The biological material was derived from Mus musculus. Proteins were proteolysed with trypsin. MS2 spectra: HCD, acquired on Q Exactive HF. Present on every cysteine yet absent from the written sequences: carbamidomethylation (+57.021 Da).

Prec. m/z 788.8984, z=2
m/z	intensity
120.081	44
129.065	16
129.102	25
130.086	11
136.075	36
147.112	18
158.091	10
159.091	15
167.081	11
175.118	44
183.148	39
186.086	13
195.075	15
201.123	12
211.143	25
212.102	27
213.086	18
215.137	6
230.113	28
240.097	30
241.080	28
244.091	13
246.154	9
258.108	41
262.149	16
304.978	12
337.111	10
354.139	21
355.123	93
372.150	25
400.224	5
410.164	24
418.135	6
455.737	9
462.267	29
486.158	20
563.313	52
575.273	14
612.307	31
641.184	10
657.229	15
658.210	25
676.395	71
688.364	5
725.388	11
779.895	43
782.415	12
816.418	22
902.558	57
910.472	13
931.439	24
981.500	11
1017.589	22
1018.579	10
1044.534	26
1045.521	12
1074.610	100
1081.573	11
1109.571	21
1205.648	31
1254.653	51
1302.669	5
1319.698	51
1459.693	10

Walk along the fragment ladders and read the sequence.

The precursor ion (m/z 788.8984, charge 2+) has a neutral mass of 1575.782 Da.

y ladder, read from the C-terminal end, beginning with water plus a proton (19.018):
y1 175.118: +156.100 = R
y2 262.149: +87.031 = S
y4 462.267: +200.118 = a mass that would fit L/I + S, or T + V
y5 563.313: +101.046 = T
y6 676.395: +113.082 = L/I
y8 902.558: +226.163 = a gap consistent with L/I + L/I
y9 1017.589: +115.031 = D
y10 1074.610: +57.021 = G
y11 1205.648: +131.038 = M
y12 1319.698: +114.050 = N
From the end of the y ladder to the whole peptide (MH+): 257.09 = a mass that would fit C(+57.02) + P, or E + Q

Series: b; read from: N-terminus; start: a proton (1.007):
b2 258.108: +257.101 = a mass that would fit A + W, or C(+57.02) + P, or E + Q
b3 372.150: +114.042 = N

That gives [gap 257.101]NMGD[gap 226.163]LT[gap 200.118]SR; these steps do not settle the rest. I and L are not distinguished.

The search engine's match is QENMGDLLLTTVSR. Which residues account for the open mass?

- QE: calculated 257.101, observed 257.101
- LL: calculated 226.168, observed 226.163
- TV: calculated 200.116, observed 200.118
Whole peptide: calculated 1575.793 Da, measured 1575.782.

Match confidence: firm, 99%
Identified fragments: 175.118 (y1); 262.149 (y2); 462.267 (y4); 563.313 (y5); 676.395 (y6); 902.558 (y8); 1017.589 (y9); 1074.610 (y10); 1205.648 (y11); 1319.698 (y12); 258.108 (b2); 372.150 (b3); 158.091 (y1-NH3); 1302.669 (y12-NH3); 240.097 (b2-H2O); 241.080 (b2-NH3); 354.139 (b3-H2O); 355.123 (b3-NH3); 486.158 (b4-NH3); 657.229 (b6-H2O); 658.210 (b6-NH3); 230.113 (a2); 779.895 (parent-H2O++); 201.123 (int. TV); 215.137 (int. LT); 244.091 (int. EN); 418.135 (int. NMGD)